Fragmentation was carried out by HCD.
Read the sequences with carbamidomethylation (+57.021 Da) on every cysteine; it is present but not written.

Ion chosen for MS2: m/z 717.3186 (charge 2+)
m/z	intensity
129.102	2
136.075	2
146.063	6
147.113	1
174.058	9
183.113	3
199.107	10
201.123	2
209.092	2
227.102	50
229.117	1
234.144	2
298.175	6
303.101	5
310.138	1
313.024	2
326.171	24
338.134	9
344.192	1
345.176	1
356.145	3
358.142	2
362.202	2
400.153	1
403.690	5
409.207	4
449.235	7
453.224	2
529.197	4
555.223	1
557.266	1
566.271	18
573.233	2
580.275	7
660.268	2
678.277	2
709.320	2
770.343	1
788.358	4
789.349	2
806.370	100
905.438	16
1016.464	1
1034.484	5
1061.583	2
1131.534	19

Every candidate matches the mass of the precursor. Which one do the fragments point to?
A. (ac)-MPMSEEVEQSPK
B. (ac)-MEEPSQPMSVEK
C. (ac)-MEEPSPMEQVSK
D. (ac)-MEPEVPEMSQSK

D; (ac)-MEPEVPEMSQSK.

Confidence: confident, 99%
Peak annotations:
- y1-H2O, 129.10
- a1, 146.06
- y1, 147.11
- b1, 174.06
- internal EP-CO, 199.11
- internal EV-CO, 201.12
- internal EP-H2O, 209.09
- internal EP, 227.10
- internal EV, 229.12
- y2, 234.14
- b2, 303.10
- internal PEV, 326.17
- internal EPE-H2O, 338.13
- y3-H2O, 344.19
- y3-NH3, 345.18
- internal EPE, 356.15
- internal PEM, 358.14
- y3, 362.20
- b3, 400.15
- y7 2+, 403.69
- y4, 449.24
- y8 2+, 453.22
- b4, 529.20
- y10-H2O 2+, 557.27
- y10 2+, 566.27
- internal PEMSQ, 573.23
- y5, 580.28
- internal PEMSQS, 660.27
- y6, 709.32
- y7-H2O, 788.36
- y7-NH3, 789.35
- y7, 806.37
- y8, 905.44
- y9-H2O, 1016.46
- y9, 1034.48
- y10, 1131.53